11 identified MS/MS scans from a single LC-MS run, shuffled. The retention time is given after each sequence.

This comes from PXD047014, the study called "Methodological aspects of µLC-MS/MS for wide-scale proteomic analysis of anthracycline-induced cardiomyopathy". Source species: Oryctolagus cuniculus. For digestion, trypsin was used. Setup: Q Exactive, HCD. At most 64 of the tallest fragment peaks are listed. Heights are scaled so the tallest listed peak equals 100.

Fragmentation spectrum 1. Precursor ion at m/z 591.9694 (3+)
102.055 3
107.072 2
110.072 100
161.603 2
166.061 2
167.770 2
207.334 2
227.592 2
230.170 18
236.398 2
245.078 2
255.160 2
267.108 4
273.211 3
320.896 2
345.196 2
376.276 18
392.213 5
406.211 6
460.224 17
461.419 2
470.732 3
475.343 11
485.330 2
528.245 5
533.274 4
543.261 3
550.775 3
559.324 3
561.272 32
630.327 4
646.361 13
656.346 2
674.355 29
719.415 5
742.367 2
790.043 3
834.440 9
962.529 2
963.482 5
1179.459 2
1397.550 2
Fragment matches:
376.276	y1 +K[+229.1629]
475.343	y2 +V
719.415	y4 +ED
834.440	y5 +D
963.482	y6 +E
550.775	y7^2+ +H
345.196	b1 +[+229.1629]-D
460.224	b2 +D
561.272	b3 +T
674.355	b4 +I
406.211	b5^2+ +H
470.732	b6^2+ +E
528.245	b7^2+ +D
543.261	b3-18
656.346	b4-18
533.274	a3
646.361	a4
245.078	internal ED
267.108	internal HE
102.055	immonium E
110.072	immonium H
230.170	whole tag
Candidate peptides:
1) [+229.1629]-DDTIHEDEDVK[+229.1629] [almost certain, 99%]
Eluted at 100.8 min

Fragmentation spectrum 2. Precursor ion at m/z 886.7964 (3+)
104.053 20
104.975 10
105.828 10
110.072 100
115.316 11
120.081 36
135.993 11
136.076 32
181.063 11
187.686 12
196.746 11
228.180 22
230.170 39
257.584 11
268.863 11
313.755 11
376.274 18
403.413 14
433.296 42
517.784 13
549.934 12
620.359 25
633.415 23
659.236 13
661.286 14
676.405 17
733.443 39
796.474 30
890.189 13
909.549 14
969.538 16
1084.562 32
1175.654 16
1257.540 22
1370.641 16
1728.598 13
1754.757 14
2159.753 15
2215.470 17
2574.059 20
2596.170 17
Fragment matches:
376.274	y1 +K[+229.1629]
433.296	y2 +G
633.415	y4 +TV
796.474	y5 +Y
909.549	y6 +I
1175.654	y8 +HE
620.359	b3 +[+229.1629]-YNI
733.443	b4 +I
1257.540	b8
1370.641	b9 +L
104.053	immonium M
110.072	immonium H
136.076	immonium Y
230.170	whole tag
Candidate peptides:
1) [+229.1629]-YNIIC[+45.9877]MEDLIHEIYTVGK[+229.1629] [almost certain, 99%]
Eluted at 257.1 min

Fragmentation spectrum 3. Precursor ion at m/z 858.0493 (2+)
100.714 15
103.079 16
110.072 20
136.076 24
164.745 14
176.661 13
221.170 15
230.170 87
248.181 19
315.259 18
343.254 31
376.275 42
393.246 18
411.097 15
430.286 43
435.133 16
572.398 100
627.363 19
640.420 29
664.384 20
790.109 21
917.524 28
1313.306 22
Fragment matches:
376.275	y1 +K[+229.1629]
572.398	y3 +PV
343.254	b1 +[+229.1629]-L
430.286	b2 +S
640.420	b4 +PI
917.524	b6 +YN
315.259	a1
136.076	immonium Y
230.170	whole tag
Candidate peptides:
1) [+229.1629]-LSPIYNLIPVK[+229.1629] [almost certain, 99%]
Eluted at 240.2 min

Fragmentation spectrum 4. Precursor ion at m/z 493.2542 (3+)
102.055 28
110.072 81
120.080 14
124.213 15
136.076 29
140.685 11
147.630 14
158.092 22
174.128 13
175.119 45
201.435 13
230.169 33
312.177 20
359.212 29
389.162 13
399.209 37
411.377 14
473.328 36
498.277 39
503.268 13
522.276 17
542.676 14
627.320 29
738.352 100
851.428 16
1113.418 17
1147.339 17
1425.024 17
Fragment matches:
175.119	y1 +R
312.177	y2 +H
399.209	y3 +S
498.277	y4 +V
627.320	y5 +E
359.212	b1 +[+229.1629]-E
522.276	b2 +Y
738.352	b4 +TD
851.428	b5 +L
158.092	y1-17
102.055	immonium E
110.072	immonium H
136.076	immonium Y
230.169	whole tag
Candidate peptides:
1) [+229.1629]-EYTDLEVSHR [almost certain, 99%]
Eluted at 101.3 min

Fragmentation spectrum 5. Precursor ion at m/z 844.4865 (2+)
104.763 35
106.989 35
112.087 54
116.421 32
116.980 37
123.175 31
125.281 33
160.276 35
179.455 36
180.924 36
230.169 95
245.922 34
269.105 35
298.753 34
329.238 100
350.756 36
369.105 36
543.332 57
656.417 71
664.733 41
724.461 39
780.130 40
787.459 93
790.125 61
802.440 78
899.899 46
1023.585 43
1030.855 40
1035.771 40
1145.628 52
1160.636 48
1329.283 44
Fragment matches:
802.440	y5
1145.628	y8 +LMV
329.238	b1 +[+229.1629]-V
543.332	b3 +VD
656.417	b4 +L
787.459	b5 +M
1023.585	b7 +VH
230.169	whole tag
Candidate peptides:
1) [+229.1629]-VVDLMVHMASK[+229.1629] [almost certain, 99%]
Eluted at 207.5 min

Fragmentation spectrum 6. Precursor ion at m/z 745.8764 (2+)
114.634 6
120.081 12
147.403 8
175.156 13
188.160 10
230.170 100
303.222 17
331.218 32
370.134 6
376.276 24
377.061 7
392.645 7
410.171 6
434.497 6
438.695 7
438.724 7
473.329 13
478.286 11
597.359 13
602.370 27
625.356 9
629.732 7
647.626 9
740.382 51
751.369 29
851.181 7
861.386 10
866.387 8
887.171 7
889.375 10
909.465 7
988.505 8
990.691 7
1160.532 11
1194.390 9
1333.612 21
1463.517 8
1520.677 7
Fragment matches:
376.276	y1 +K[+229.1629]
602.370	y3 +PE
751.369	y4 +C[+45.9877]
866.387	y5 +D
1160.532	y7 +FF
331.218	b1 +[+229.1629]-T
478.286	b2 +F
625.356	b3 +F
740.382	b4 +D
889.375	b5 +C[+45.9877]
303.222	a1
597.359	a3
861.386	a5
410.171	internal FFD
120.081	immonium F
230.170	whole tag
Candidate peptides:
1) [+229.1629]-TFFDC[+45.9877]PEK[+229.1629] [almost certain, 99%]
Eluted at 191.4 min

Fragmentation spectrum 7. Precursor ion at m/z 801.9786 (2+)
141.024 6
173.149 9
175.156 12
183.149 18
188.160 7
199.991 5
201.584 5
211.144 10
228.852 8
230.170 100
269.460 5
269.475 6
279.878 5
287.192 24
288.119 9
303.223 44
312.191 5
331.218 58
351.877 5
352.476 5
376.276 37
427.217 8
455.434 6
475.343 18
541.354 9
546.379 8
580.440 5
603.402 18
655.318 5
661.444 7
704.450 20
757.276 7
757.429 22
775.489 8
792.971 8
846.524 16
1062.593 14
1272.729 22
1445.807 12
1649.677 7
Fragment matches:
376.276	y1 +K[+229.1629]
475.343	y2 +V
546.379	y3 +A
603.402	y4 +G
704.450	y5 +T
775.489	y6 +A
846.524	y7 +A
1062.593	y9 +TD
1272.729	y11 +PI
331.218	b1 +[+229.1629]-T
541.354	b3 +PI
757.429	b5 +TD
303.223	a1
792.971	precursor-18^2+
183.149	internal PI-28
211.144	internal PI
288.119	internal TDA
312.191	internal PIT
427.217	internal PITD
230.170	whole tag
Candidate peptides:
1) [+229.1629]-TPITDAATGAVK[+229.1629] [almost certain, 99%]
Eluted at 144.5 min

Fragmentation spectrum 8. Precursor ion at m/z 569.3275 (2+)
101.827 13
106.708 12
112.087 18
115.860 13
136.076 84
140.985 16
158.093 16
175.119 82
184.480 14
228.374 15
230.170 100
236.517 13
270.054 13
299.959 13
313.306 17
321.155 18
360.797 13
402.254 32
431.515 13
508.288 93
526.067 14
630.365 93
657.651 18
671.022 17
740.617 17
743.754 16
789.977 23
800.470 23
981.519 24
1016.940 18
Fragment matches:
175.119	y1 +R
508.288	y4 +LGY
402.254	b2 +[+229.1629]-TA
630.365	b4 +ID
800.470	b6 +LG
158.093	y1-17
321.155	y2-17
112.087	immonium R-17
136.076	immonium Y
230.170	whole tag
Candidate peptides:
1) [+229.1629]-TAIDLGYR [highly likely, 95%]
Eluted at 128.6 min

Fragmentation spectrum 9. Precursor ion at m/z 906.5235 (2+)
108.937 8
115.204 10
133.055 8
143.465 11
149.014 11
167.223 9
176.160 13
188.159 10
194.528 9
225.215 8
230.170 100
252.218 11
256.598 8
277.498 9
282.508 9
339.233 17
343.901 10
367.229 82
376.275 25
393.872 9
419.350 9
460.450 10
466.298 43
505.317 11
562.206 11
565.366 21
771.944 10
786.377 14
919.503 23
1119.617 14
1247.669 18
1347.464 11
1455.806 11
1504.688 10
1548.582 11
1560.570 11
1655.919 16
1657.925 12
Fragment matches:
376.275	y1 +K[+229.1629]
505.317	y2 +E
919.503	y6
1119.617	y8 +SI
1247.669	y9 +Q
367.229	b1 +[+229.1629]-H
466.298	b2 +V
565.366	b3 +V
339.233	a1
230.170	whole tag
Candidate peptides:
1) [+229.1629]-HVVQSISAQQEK[+229.1629] [almost certain, 99%]
Eluted at 105.2 min

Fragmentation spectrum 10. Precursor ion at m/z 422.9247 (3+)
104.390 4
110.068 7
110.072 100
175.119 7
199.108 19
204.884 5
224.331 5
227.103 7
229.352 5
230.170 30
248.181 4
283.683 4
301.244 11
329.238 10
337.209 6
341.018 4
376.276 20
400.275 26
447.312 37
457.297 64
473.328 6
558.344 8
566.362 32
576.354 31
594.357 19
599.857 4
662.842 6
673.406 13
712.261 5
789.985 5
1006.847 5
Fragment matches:
376.276	y1 +K[+229.1629]
447.312	y2 +A
576.354	y3 +E
673.406	y4 +P
337.209	y4^2+
329.238	b1 +[+229.1629]-V
400.275	b2 +A
457.297	b3 +G
594.357	b4 +H
558.344	y3-18
301.244	a1
566.362	a4
199.108	internal PE-28
227.103	internal PE
110.072	immonium H
230.170	whole tag
Candidate peptides:
1) [+229.1629]-VAGHPEAK[+229.1629] [almost certain, 99%]
Eluted at 72.1 min

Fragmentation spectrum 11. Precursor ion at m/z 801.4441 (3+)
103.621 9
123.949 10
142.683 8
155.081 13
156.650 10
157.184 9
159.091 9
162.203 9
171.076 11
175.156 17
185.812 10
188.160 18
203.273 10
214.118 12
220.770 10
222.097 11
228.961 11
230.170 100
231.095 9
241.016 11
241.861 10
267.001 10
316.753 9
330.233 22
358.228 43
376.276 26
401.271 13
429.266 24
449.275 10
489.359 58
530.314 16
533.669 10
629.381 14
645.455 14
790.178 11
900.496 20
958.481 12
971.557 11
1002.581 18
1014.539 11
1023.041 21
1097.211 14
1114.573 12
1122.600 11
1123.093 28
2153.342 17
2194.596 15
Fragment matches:
376.276	y1 +K[+229.1629]
489.359	y2 +L
1002.581	y7
1023.041	y17^2+
358.228	b1 +[+229.1629]-Q
429.266	b2 +A
530.314	b3 +T
629.381	b4 +V
900.496	b7 +GDV
1014.539	b8 +N
330.233	a1
401.271	a2
230.170	whole tag
Candidate peptides:
1) [+229.1629]-QATVGDVNTERPGMLDLK[+229.1629] [almost certain, 99%]
Eluted at 168.1 min